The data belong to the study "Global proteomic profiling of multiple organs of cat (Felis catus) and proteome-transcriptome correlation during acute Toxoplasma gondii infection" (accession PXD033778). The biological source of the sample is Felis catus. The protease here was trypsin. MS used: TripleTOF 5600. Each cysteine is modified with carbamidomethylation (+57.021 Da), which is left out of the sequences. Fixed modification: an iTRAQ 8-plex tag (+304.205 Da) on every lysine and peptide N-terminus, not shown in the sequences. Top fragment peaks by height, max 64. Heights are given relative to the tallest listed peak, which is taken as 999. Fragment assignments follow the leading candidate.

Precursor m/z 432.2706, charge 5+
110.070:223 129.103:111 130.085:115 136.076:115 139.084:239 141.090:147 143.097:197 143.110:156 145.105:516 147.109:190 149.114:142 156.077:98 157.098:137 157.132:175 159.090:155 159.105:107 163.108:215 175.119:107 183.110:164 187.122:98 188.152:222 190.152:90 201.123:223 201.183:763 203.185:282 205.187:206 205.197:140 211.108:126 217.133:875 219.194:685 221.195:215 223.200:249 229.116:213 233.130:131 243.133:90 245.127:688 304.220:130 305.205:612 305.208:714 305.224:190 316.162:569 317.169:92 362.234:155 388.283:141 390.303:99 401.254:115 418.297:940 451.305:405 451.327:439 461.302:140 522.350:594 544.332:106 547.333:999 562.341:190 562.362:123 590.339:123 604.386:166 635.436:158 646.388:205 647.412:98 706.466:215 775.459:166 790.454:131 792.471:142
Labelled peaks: 547.333 (b2); 418.297 (b1); 522.350 (y2); 706.466 (y4); 775.459 (b4); 604.386 (b5²⁺); 635.436 (y3); 390.303 (a1)
Proposed peptide: IEVEKPFAIAK, very high
PTMs: only the fixed ones | Precursor error: -7.9 ppm | Share of listed intensity explained: 20% | Cleavages seen: 7 of 10 | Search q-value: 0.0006 | Organism: Felis catus | Neutral mass: 2156.317 Da | Residues the ladder does not order: V3-E4, P6-F7, A10-K11